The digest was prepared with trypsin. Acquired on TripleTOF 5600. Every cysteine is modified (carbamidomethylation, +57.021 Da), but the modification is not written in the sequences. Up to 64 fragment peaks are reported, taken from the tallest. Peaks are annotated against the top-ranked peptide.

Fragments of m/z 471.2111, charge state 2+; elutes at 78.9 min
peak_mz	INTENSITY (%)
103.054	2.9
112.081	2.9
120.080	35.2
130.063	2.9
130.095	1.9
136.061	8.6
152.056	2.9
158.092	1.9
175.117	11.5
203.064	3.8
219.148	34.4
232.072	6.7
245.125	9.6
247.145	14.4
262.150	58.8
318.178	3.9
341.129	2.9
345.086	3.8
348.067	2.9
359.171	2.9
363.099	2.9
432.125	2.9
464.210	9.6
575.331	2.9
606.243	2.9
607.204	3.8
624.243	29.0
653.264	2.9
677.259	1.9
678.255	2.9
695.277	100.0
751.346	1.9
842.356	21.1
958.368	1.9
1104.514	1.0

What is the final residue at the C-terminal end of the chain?
Arginine, symbol R.

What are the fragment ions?
  175.117 y1
  262.150 y2
  464.210 y4
  624.243 y5
  695.277 y6
  842.356 y7
  247.145 b2
  318.178 b3
  158.092 y1-NH3
  245.125 y2-NH3
  359.171 y3-H2O
  607.204 y5-NH3
  677.259 y6-H2O
  678.255 y6-NH3
  219.148 a2
  345.086 internal-CSD-H2O
  363.099 internal-CSD
  120.080 imm F

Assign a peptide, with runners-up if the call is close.
VFACSDSR
Reliability: 0.99